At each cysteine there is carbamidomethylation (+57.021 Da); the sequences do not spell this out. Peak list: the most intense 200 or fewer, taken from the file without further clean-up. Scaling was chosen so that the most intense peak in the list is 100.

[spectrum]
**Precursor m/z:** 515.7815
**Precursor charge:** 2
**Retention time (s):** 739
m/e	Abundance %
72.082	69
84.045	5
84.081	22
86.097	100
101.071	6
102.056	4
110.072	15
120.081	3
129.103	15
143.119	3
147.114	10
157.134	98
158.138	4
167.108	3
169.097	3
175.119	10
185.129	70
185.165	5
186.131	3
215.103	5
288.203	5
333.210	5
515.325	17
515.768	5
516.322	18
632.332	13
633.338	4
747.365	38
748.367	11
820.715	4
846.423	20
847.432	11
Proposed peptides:
1. ALVDANNSVK	99%
Modified residues: none | Chemical formula: C43H75N13O16 | Theoretical neutral mass: 1029.5455 Da | Mass error: +2.9 ppm | Backbone bonds with an ion: 5 of 9 | From protein: Laminin subunit alpha-3 (Lama3, Q61789) | Species: Mus musculus | Measured neutral mass: 1029.548 Da | Stretches of unproven order: A1-L2, A5-N7, S8-V9
Marked peaks: 72.08 -> imm. V, 84.08 -> imm. K-17, 86.10 -> imm. L/I, 129.10 -> y(1)-18, 147.11 -> y(1), 157.13 -> a(2), 158.14 -> a(2)+i, 185.13 -> b(2), 186.13 -> b(2)+i, 215.10 -> int VD, 333.21 -> y(3), 632.33 -> y(6), 633.34 -> y(6)+i, 747.37 -> y(7), 748.37 -> y(7)+i, 846.42 -> y(8), 847.43 -> y(8)+i

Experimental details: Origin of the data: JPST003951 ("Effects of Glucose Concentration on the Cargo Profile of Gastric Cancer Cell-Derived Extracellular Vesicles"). organism=Mus musculus. Sample details: strain: GAN-KP gastric cancer cells; material: extracellular vesicles from conditioned medium. Digestion of the proteins employed trypsin. Mass spectrometer used: Q Exactive.